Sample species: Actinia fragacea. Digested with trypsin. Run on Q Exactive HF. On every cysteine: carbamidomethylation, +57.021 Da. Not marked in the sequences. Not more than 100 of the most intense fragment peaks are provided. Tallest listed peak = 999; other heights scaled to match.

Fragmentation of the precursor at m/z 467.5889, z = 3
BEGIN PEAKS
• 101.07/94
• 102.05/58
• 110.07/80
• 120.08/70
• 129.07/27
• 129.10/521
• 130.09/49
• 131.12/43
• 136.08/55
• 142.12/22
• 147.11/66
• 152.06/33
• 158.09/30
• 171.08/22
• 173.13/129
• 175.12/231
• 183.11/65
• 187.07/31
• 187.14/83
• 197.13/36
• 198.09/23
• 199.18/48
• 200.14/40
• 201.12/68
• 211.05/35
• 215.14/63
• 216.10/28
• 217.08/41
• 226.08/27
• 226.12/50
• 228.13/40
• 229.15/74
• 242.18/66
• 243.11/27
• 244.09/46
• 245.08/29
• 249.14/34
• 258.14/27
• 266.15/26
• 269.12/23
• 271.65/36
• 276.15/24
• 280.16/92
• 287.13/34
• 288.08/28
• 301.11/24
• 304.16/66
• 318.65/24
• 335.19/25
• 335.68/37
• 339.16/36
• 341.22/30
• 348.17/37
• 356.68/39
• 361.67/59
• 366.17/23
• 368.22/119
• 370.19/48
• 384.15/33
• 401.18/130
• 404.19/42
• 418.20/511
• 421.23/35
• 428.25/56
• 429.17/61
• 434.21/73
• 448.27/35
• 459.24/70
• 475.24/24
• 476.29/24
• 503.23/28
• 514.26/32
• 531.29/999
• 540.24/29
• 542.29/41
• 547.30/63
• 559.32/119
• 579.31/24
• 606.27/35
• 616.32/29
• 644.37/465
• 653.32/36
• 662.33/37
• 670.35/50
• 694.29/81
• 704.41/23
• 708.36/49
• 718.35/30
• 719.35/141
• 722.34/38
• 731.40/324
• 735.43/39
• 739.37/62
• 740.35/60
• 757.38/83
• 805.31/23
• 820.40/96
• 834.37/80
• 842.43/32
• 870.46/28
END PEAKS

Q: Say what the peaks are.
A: 101.07 (imm Q) | 102.05 (imm E) | 158.09 (y1-17) | 173.13 (int SL-28) | 175.12 (y1) | 183.11 (int SL-18) | 187.07 (int AD) | 198.09 (int QS-18) | 200.14 (int KA) | 201.12 (int SL) | 216.10 (int QS) | 226.08 (int NE-18) | 228.13 (int IN) | 242.18 (b2) | 243.11 (int NQ) | 244.09 (int NE) | 266.15 (y4^2+) | 271.65 (b5^2+) | 287.13 (y2-17) | 301.11 (int ADN) | 304.16 (y2) | 335.68 (b6^2+) | 341.22 (int LIN) | 370.19 (b7-18^2+) | 401.18 (y3-17) | 418.20 (y3) | 421.23 (y7-18^2+) | 428.25 (b4) | 429.17 (int ADNQ) | 514.26 (y4-17) | 531.29 (y4) | 542.29 (b5) | 644.37 (y5) | 653.32 (b6-17) | 670.35 (b6) | 731.40 (y6) | 739.37 (b7-18) | 740.35 (b7-17) | 757.38 (b7) | 842.43 (y7-17) | 870.46 (b8)

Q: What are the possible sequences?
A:
#1 LKADNQSLINER	98%

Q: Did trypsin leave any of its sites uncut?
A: Yes, 1: after K2.

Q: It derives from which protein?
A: GRIP and coiled-coil domain-containing protein 2-like (LOC116301995, A0A6P8IJG5, Actinia tenebrosa), residues 1269 to 1280.